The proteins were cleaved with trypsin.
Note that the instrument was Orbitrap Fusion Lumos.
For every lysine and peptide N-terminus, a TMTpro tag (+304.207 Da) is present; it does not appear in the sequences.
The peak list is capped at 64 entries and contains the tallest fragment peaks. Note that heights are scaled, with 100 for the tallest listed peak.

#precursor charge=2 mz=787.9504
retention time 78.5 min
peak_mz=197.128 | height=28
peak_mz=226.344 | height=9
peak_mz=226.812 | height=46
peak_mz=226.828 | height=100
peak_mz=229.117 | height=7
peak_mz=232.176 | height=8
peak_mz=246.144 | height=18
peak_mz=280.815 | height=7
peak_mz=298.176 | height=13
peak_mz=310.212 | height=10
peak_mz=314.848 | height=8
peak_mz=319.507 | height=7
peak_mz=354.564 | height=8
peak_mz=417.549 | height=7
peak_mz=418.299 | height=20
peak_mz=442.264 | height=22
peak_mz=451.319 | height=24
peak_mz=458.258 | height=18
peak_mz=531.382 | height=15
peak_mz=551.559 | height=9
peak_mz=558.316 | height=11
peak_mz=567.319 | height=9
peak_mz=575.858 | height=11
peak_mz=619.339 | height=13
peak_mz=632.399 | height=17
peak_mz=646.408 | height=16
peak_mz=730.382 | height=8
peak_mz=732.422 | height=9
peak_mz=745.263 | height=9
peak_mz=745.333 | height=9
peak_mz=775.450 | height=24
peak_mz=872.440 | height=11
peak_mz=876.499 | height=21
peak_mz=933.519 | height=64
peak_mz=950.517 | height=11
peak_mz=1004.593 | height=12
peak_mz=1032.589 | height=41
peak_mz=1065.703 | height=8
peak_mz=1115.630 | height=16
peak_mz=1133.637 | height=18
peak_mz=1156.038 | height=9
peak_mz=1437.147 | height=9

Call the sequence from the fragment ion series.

The precursor has m/z 787.9504 and charge 2+, which gives a neutral mass of 1573.886 Da.

From the N-terminus, the b series, with one proton (1.007) as its origin:
b1 418.299: +417.292 = L/I with the terminal +304.21
b2 531.382: +113.083 = L/I
b3 646.408: +115.026 = D
b4 775.450: +129.042 = E
b5 876.499: +101.049 = T
b6 933.519: +57.020 = G
b7 1032.589: +99.070 = V
b8 1133.637: +101.048 = T
Delta mass, final b ion to full peptide (MH+ minus water): 423.25 = a gap, not read here

Combined: LLDETGVT{423.25}. These steps give only the mass of each gap. L stands for leucine or isoleucine, which have the same mass.

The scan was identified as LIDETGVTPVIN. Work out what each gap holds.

- PVIN: calculated 423.248, observed 423.25
Whole peptide: calculated 1573.889 Da, measured 1573.886.

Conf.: 0.99
Peak assignments:
y2 +IN 246.144
y4 +PV 442.264
b1 +L 418.299
b2 +I 531.382
b3 +D 646.408
b4 +E 775.450
b5 +T 876.499
b6 +G 933.519
b7 +V 1032.589
b8 +T 1133.637
y2-NH3 229.117
b8-H2O 1115.630
a7 1004.593
VTP internal 298.176
PVI internal 310.212